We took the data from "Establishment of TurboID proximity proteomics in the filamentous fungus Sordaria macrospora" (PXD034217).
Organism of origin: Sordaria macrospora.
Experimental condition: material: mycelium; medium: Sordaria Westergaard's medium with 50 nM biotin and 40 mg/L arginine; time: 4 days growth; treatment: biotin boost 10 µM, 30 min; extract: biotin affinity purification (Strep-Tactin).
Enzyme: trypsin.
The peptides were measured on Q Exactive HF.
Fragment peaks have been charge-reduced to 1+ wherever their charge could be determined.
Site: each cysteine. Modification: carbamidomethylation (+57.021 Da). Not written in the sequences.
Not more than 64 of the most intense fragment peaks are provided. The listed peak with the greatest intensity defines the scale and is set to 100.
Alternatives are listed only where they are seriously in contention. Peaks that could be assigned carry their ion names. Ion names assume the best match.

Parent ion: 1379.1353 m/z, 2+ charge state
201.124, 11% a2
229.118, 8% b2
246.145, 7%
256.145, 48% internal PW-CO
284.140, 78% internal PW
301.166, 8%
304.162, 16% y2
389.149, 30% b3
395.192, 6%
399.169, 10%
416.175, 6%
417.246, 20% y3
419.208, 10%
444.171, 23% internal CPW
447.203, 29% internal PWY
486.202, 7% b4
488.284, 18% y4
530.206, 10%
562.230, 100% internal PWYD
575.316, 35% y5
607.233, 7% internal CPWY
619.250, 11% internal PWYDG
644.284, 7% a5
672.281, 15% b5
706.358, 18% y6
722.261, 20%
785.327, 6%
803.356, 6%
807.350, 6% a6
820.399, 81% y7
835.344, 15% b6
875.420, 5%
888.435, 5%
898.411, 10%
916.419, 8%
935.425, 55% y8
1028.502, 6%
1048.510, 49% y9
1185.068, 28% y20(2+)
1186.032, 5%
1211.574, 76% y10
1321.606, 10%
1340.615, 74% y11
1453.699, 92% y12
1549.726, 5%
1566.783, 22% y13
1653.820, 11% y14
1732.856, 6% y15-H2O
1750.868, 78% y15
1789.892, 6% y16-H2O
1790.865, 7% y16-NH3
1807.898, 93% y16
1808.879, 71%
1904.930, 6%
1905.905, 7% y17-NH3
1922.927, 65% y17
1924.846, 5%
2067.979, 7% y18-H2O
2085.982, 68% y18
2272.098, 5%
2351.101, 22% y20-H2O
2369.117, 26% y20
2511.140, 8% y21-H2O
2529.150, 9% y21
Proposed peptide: DLCPWYDGPSLLEYLDNMSALER (confident)
Mods: only the fixed ones
Monoisotopic mass: 2756.2462 Da
Backbone bonds with an ion: 20 of 22
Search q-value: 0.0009
Protein match: Elongation factor 1-alpha (SMACR_03426, A0A8S8ZCE2)
Location: 503-525
Species: Sordaria macrospora
Order not fixed by the main ion series: D1-L2, E22-R23